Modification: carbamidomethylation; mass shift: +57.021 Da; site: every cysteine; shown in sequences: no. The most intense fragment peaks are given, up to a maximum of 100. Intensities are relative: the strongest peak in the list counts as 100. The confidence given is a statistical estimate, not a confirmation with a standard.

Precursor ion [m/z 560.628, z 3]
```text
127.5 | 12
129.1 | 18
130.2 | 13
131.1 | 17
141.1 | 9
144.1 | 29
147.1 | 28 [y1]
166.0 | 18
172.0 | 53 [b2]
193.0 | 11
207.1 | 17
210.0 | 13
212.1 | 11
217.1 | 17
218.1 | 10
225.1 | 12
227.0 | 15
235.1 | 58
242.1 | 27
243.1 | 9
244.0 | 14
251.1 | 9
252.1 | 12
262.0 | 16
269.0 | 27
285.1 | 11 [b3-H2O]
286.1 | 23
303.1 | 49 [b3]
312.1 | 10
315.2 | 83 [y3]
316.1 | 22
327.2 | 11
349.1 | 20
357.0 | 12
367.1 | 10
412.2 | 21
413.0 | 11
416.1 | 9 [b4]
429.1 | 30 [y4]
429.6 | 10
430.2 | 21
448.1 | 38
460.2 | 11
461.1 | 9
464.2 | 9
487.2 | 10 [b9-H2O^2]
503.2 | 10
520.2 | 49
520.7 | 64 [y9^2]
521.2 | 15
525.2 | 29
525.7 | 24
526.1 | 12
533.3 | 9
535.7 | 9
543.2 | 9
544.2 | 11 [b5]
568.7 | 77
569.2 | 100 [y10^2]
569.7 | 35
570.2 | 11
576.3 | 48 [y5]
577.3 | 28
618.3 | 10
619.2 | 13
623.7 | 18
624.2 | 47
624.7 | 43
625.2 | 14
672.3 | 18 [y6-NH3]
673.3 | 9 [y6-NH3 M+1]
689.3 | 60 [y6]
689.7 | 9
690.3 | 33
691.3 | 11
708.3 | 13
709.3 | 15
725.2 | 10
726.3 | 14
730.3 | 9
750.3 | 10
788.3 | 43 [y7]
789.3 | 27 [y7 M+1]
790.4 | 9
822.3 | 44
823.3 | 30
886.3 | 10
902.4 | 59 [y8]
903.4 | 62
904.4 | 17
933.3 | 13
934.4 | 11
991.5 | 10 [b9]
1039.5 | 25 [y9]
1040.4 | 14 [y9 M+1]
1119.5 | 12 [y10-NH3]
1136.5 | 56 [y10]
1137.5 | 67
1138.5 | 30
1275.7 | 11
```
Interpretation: NGMLQPHNVIFNPAK, 99%
Mods: none | Calculated mass: 1678.8613 Da | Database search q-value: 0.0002 | Protein match: Plastocyanin (Tery_2563, Q111R2) | Organism: Trichodesmium erythraeum | Neutral mass: 1678.862 Da | Order not shown by the fragments: N1-G2, P13-A14

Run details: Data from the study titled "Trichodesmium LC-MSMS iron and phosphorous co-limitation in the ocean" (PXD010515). Taxon: Trichodesmium erythraeum IMS101. Proteins were cut into peptides with trypsin. Instrument: Orbitrap Fusion. Fragment masses are of low resolution, good to about 0.5 m/z.